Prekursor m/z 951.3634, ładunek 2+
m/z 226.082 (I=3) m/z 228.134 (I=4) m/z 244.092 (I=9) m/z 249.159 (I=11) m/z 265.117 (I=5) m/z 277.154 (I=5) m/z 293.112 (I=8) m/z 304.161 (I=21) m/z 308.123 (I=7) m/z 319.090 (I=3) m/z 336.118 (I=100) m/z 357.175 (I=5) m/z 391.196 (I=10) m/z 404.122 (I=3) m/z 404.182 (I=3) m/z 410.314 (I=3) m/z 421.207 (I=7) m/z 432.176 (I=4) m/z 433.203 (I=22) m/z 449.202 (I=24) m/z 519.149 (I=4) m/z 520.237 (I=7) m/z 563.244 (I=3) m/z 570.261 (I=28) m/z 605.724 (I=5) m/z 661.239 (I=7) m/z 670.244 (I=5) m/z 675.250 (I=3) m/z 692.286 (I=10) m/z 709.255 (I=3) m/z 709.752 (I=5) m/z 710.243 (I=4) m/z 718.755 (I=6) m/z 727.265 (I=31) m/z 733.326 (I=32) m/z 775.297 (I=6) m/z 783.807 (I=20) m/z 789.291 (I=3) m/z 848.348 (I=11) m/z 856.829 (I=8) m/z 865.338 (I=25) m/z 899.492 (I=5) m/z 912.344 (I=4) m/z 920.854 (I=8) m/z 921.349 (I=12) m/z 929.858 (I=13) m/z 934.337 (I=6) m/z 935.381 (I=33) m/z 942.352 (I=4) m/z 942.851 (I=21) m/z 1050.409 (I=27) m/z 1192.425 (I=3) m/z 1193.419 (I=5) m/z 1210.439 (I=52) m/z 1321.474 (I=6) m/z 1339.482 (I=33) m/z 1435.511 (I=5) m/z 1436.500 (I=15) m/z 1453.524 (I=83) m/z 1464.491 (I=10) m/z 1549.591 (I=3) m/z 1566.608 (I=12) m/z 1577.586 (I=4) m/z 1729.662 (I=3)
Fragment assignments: y2 +ER at 304.161; y3 +E at 433.203; y4 +H at 570.261; y5 +Y at 733.326; y6 +D at 848.348; y7 +S at 935.381; y8 +D at 1050.409; y9 +C[Carbamidomethyl] at 1210.439; y9^2 at 605.724; y10 +E at 1339.482; y10^2 at 670.244; y11 +N at 1453.524; y11^2 at 727.265; y12 +I at 1566.608; y12^2 at 783.807; y13 +Y at 1729.662; y13^2 at 865.338; b2 +[Carbamyl]-EY at 336.118; b3 +I at 449.202; b4 +N at 563.244; b5 +E at 692.286; y9-H2O at 1192.425; y9-NH3 at 1193.419; y10-H2O at 1321.474; y10-H2O^2 at 661.239; y11-H2O at 1435.511; y11-NH3 at 1436.500; y11-NH3^2 at 718.755; y12-NH3 at 1549.591; y12-NH3^2 at 775.297; y13-NH3^2 at 856.829; a2 at 308.123; a3 at 421.207; prec-H2O^2 at 942.352; prec-NH3^2 at 942.851; int. NE-H2O at 226.082; int. IN at 228.134; int. NE at 244.092; int. YI-CO at 249.159; int. YI at 277.154; int. INE at 357.175; int. YIN at 391.196; int. NEC[Carbamidomethyl] at 404.122; int. NEC[Carbamidomethyl]D at 519.149; int. YINE at 520.237
Likeliest peptide: [Carbamyl]-EYINEC[Carbamidomethyl]DSDYHEER
Certainty: 99%
Mods: carbamylation on the N-terminus and carbamidomethylation on C6; Formula: C77H108N22O33S; Theoretical neutral mass: 1900.7170 Da; Precursor mass error: -2.5 ppm; Intensity explained: 88%; Backbone bonds with an ion: 12 of 13; Protein: Ubiquitin carboxyl-terminal hydrolase 9X (USP9X, Q93008); Position in protein: 859-872; Measured neutral mass: 1900.712 Da

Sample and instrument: The sample was taken from Homo sapiens. The sample: strain: BT-474; material: cultured breast cancer cells; extract: full proteome, hydrophilic strong anion exchange fractionation; fraction: 24. Protease for the digest: trypsin. Fragmentation = HCD.